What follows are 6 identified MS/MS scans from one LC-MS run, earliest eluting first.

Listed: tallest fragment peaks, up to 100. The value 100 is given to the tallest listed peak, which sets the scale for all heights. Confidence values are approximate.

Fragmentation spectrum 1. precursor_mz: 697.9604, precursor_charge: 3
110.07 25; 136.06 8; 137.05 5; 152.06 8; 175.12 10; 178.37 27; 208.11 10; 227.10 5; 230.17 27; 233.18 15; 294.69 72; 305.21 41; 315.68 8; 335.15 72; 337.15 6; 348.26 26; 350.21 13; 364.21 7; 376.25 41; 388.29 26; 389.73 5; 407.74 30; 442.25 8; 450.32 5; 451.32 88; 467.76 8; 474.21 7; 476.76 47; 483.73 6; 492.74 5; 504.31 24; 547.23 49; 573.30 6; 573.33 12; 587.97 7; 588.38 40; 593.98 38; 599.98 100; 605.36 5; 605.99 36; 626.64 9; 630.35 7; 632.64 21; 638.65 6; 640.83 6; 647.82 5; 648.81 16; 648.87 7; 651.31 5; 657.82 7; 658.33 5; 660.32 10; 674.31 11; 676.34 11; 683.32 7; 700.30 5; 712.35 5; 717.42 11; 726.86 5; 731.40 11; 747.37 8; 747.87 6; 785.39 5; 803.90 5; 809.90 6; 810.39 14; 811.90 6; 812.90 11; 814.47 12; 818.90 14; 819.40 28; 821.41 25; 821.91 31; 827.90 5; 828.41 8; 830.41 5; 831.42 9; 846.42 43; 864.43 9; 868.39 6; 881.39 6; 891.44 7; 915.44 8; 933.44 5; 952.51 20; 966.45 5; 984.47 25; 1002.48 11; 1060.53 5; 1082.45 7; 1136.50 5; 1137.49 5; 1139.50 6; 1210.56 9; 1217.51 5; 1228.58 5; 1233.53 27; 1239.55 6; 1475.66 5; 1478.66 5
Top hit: [+304.2071]-AQS[+79.9663]GTDS[+79.9663]S[+79.9663]PEHK[+304.2071] (good); [+304.2071]-AQSGT[+79.9663]DS[+79.9663]S[+79.9663]PEHK[+304.2071] (speculative)
Too few site-determining ions to place the modification firmly.
Peak assignments (best match): 451.32 [y1] | 294.69 [y2^2] | 846.42 [b6-H3PO4] | 376.25 [b1] | 305.21 [tag ion] | 588.38 [y2] | 407.74 [y4^2] | 348.26 [a1] | 110.07 [imm H] | 504.31 [b2] | 350.21 [y3-H2O^2] | 573.33 [b3-H3PO4] | 814.47 [y4] | 717.42 [y3] | 731.40 [b5-H3PO4] | 442.25 [y5-H3PO4^2] | 630.35 [b4-H3PO4]

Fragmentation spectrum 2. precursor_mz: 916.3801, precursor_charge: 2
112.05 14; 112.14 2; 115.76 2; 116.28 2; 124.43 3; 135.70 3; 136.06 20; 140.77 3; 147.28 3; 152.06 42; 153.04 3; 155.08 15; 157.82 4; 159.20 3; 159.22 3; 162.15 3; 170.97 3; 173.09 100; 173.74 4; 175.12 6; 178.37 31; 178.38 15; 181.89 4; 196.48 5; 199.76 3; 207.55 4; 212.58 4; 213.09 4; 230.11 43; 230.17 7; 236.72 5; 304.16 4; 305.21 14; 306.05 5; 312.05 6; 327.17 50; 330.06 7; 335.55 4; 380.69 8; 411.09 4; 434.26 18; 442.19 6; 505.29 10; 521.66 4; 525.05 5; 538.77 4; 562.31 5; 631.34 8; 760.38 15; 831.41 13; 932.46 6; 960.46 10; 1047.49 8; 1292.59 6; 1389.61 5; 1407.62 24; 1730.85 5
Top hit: [+304.2071]-EAGS[+79.9663]EAESSSADPGPG (firm)
Peak assignments: 173.09 [y2] | 327.17 [y4] | 230.11 [y3] | 1407.62 [b12-H3PO4] | 434.26 [b1] | 155.08 [y2-H2O] | 760.38 [b5-H3PO4] | 305.21 [tag ion] | 831.41 [b6-H3PO4] | 505.29 [b2] | 960.46 [b7-H3PO4] | 631.34 [b4-H3PO4] | 1047.49 [b8-H3PO4] | 442.19 [y5] | 1292.59 [b11-H3PO4] | 562.31 [b3] | 213.09 [internal DP]

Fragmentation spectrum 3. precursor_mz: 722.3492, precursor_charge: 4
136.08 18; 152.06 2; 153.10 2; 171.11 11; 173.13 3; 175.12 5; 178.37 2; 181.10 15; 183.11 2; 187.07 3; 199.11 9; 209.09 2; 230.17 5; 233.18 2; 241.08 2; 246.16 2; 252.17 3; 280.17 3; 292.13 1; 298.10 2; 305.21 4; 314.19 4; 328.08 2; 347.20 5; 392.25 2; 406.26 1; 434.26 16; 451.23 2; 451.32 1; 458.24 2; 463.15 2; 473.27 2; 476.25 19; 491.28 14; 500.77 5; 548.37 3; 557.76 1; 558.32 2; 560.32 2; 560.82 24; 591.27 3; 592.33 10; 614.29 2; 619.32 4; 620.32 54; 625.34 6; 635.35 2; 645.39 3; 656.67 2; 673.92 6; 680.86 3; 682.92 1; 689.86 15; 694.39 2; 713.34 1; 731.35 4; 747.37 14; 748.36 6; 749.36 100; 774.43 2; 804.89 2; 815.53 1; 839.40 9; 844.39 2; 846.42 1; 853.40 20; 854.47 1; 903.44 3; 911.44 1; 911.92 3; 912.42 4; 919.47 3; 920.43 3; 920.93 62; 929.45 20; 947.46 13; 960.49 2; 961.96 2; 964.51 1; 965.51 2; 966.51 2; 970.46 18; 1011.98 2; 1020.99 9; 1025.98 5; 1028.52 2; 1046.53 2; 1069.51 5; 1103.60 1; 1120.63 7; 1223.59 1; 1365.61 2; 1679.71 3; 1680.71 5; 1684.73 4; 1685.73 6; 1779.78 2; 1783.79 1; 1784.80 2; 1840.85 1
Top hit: [+304.2071]-EGEEPTVYS[-18.0106]DDEEPK[+304.2071]DETAR (good)
Peak assignments: 749.36 [b4] | 920.93 [y13^2] | 620.32 [b3] | 560.82 [y7^2] | 929.45 [b6-H2O] | 476.25 [y4] | 970.46 [y14^2] | 136.08 [imm Y] | 434.26 [b1] | 181.10 [internal PT-H2O] | 689.86 [y9^2] | 747.37 [y10^2] | 491.28 [b2] | 947.46 [b6] | 171.11 [internal PT-CO] | 592.33 [a3] | 839.40 [y12^2] | 1020.99 [y15^2] | 199.11 [internal PT] | 1120.63 [y7] | 625.34 [y8^2] | 175.12 [y1] | 347.20 [y3] | 1069.51 [y16^2] | 912.42 [y13-NH3^2] | 305.21 [tag ion] | 731.35 [b4-H2O] | 645.39 [internal PK[+304.2071]D] | 919.47 [a6] | 911.92 [y13-H2O^2] | 591.27 [y5] | 680.86 [y9-H2O^2] | 187.07 [internal GE] | 804.89 [y11^2] | 1046.53 [b7] | 614.29 [y13^3] | 463.15 [internal YS[-18.0106]DD] | 473.27 [b2-H2O] | 961.96 [y14-NH3^2] | 246.16 [y2] | 774.43 [internal EPK[+304.2071]D] | 1028.52 [b7-H2O] | 458.24 [y4-H2O] | 1011.98 [y15-H2O^2] | 713.34 [y16^3] | 1103.60 [y7-NH3] | 406.26 [a1] | 846.42 [b5] | 1840.85 [y13]

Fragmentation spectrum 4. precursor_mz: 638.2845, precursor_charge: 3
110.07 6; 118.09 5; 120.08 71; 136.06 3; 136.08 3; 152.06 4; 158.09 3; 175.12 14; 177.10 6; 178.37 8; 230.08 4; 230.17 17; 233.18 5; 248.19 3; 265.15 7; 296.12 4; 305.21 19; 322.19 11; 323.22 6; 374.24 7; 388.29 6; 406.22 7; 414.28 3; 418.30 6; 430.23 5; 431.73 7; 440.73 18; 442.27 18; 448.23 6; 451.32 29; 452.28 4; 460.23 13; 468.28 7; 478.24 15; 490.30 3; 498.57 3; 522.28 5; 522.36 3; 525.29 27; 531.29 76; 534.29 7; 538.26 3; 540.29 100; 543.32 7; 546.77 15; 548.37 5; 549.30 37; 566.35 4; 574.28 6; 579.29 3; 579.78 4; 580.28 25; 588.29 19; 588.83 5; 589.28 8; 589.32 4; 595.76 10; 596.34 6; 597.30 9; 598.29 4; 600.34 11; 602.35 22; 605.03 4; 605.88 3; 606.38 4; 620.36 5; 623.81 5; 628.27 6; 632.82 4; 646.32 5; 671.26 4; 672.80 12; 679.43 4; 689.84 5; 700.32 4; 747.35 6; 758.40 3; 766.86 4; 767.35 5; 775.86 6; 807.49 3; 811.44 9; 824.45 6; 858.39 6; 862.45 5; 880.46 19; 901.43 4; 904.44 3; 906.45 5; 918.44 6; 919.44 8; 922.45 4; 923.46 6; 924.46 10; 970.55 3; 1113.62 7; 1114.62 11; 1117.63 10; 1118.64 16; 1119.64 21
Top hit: [+304.2071]-HTGPNS[+79.9663]PDTANDGFV (firm)
Peak assignments: 120.08 [imm F] | 880.46 [b6-H3PO4] | 305.21 [tag ion] | 442.27 [b1] | 440.73 [b6-H3PO4^2] | 546.77 [b8-H3PO4^2] | 672.80 [b10-H2O^2] | 600.34 [b3] | 595.76 [b8^2] | 597.30 [b9-H3PO4^2] | 811.44 [b5] | 406.22 [b5^2] | 543.32 [b2] | 265.15 [y2] | 110.07 [imm H] | 775.86 [b13-H3PO4^2] | 747.35 [b12-H3PO4^2] | 118.09 [y1] | 689.84 [b11-H3PO4^2] | 632.82 [b10-H3PO4^2] | 414.28 [a1]

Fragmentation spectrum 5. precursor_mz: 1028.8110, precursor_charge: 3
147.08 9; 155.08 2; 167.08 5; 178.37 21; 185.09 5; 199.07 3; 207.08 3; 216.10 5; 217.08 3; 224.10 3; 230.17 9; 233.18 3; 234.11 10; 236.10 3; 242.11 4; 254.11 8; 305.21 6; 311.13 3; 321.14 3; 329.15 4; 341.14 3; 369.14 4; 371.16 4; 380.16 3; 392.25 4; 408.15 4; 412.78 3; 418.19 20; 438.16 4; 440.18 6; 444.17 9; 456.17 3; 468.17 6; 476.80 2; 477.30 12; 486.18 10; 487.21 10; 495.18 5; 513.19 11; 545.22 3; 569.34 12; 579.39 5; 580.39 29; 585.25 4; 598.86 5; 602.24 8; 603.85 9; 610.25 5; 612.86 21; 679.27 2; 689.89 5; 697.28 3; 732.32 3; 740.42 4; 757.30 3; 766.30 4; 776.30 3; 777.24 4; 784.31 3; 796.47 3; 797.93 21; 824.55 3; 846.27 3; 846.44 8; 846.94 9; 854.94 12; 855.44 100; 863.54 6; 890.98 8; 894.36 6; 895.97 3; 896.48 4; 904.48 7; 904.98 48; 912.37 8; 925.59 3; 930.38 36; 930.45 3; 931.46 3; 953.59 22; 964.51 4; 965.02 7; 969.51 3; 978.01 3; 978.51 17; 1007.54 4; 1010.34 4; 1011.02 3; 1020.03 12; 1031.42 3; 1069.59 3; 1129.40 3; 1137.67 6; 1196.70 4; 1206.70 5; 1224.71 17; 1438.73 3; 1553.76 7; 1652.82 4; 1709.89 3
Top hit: [+304.2071]-SK[+304.2071]EPSSPGTDDVFTPGSSDS[+79.9663]PSSQ (good)
Peak assignments: 855.44 [b11^2] | 904.98 [b12^2] | 930.38 [y10-H3PO4] | 953.59 [b3] | 612.86 [b6^2] | 797.93 [b10^2] | 418.19 [y4] | 978.51 [b13^2] | 1224.71 [b6] | 569.34 [b5^2] | 477.30 [b3^2] | 1020.03 [b14-H2O^2] | 487.21 [y5-H3PO4] | 234.11 [y2] | 486.18 [internal PGTDD] | 147.08 [y1] | 846.94 [b11-H2O^2 M+1] | 603.85 [b6-H2O^2] | 444.17 [internal PGSSD] | 602.24 [y6-H3PO4] | 846.44 [b11-H2O^2] | 305.21 [tag ion] | 1137.67 [b5] | 1206.70 [b6-H2O] | 689.89 [b8^2] | 167.08 [internal PS-H2O] | 216.10 [y2-H2O] | 185.09 [internal PS] | 740.42 [b9^2] | 896.48 [b12-H2O^2 M+1] | 371.16 [internal PGTD] | 392.25 [b1] | 585.25 [internal PGTDDV] | 1010.34 [y10-H2O] | 242.11 [internal SPG] | 329.15 [internal SSPG] | 1196.70 [a6] | 1129.40 [y11] | 925.59 [a3] | 1031.42 [y11-H3PO4] | 824.55 [b2] | 412.78 [b2^2] | 895.97 [b12-H2O^2] | 776.30 [y8-H3PO4] | 217.08 [y2-NH3] | 1709.89 [b11] | 321.14 [y3] | 224.10 [internal SPG-H2O] | 969.51 [b13-H2O^2] | 155.08 [internal PG]

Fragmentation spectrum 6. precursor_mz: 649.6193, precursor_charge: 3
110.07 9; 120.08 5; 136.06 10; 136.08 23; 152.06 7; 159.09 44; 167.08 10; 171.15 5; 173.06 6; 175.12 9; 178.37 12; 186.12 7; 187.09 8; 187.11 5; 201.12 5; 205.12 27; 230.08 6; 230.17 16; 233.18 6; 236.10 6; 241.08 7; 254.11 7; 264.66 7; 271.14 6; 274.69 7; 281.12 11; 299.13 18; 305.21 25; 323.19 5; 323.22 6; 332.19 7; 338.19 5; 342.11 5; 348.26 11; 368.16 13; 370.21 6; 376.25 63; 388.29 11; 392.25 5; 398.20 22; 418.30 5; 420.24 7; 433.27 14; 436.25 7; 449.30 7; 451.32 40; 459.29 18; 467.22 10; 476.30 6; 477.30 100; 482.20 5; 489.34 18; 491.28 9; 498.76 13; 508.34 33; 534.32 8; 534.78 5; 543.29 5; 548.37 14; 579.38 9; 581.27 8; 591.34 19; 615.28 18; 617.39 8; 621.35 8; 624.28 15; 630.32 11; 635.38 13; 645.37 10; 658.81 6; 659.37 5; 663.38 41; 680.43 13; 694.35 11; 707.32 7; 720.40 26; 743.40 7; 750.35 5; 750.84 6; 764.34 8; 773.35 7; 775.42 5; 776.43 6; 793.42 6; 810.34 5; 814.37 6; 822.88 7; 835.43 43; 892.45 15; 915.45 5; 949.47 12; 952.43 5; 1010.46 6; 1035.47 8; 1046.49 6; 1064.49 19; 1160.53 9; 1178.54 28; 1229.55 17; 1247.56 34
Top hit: [+304.2071]-ATWGDGGDNS[+79.9663]PSNVVS (firm)
Peak assignments: 477.30 [b2] | 376.25 [b1] | 159.09 [imm W] | 835.43 [b5] | 663.38 [b3] | 1247.56 [b10-H3PO4] | 1178.54 [b9] | 205.12 [y2] | 720.40 [b4] | 305.21 [tag ion] | 398.20 [internal PSNV] | 1064.49 [b8] | 459.29 [b2-H2O] | 299.13 [internal PSN] | 892.45 [b6] | 635.38 [a3] | 949.47 [b7] | 348.26 [a1] | 281.12 [internal PSN-H2O] | 645.37 [b3-H2O] | 1160.53 [b9-H2O] | 449.30 [a2] | 230.08 [internal DN] | 1046.49 [b8-H2O] | 173.06 [internal GD] | 187.11 [y2-H2O]

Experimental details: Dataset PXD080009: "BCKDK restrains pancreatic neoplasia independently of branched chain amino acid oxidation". Species: Mus musculus. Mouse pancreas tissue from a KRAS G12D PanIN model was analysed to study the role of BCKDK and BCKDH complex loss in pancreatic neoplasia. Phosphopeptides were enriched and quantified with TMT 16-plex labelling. The sample: material: pancreas tissue; extract: phosphopeptide enrichment (Fe-NTA). Digest: trypsin. Data were collected with HCD fragmentation on Orbitrap Fusion Lumos.